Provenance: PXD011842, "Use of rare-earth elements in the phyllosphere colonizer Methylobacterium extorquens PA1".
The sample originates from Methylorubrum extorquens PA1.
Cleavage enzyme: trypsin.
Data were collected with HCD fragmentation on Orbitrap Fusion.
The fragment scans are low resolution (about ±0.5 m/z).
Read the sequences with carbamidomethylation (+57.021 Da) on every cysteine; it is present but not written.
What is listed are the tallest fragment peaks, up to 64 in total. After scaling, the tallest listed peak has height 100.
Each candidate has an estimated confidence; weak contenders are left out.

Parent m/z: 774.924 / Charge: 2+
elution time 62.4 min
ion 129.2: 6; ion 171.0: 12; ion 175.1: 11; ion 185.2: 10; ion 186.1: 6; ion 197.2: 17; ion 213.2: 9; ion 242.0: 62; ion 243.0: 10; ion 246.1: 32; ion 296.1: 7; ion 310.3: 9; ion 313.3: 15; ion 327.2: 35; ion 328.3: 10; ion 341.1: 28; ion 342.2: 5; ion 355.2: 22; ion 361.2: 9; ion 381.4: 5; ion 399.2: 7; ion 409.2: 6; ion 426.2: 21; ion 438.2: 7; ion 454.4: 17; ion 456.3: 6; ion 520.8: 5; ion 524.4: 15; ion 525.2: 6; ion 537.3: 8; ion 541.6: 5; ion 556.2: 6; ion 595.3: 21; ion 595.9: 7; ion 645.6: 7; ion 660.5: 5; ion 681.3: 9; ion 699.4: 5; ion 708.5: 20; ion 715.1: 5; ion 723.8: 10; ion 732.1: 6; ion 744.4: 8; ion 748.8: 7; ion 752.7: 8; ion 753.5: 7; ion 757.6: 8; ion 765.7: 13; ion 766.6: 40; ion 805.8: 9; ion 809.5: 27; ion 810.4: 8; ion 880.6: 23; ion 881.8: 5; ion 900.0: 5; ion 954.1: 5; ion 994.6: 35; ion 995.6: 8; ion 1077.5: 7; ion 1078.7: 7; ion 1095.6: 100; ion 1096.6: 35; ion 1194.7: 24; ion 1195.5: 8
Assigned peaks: y1 at 175.1 | y2 at 246.1 | y3 at 361.2 | y4 at 524.4 | y5 at 595.3 | y6 at 708.5 | y7 at 809.5 | y8 at 880.6 | y9 at 994.6 | y10 at 1095.6 | y11 at 1194.7 | b2 at 171.0 | b3 at 242.0 | b4 at 355.2 | b5 at 454.4 | y10-H2O at 1077.5 | y10-NH3 at 1078.7 | b6-H2O at 537.3 | a4 at 327.2 | a5 at 426.2 | y4 isotope at 525.2 | y7 isotope at 810.4 | y8 isotope at 881.8 | y9 isotope at 995.6 | y10 isotope at 1096.6 | y11 isotope at 1195.5
Proposed peptide: IGALVTNATLAYDAR - firm
Formula: C68H113N19O22
Calculated mass: 1547.8308 Da
Neutral mass: 1547.833 Da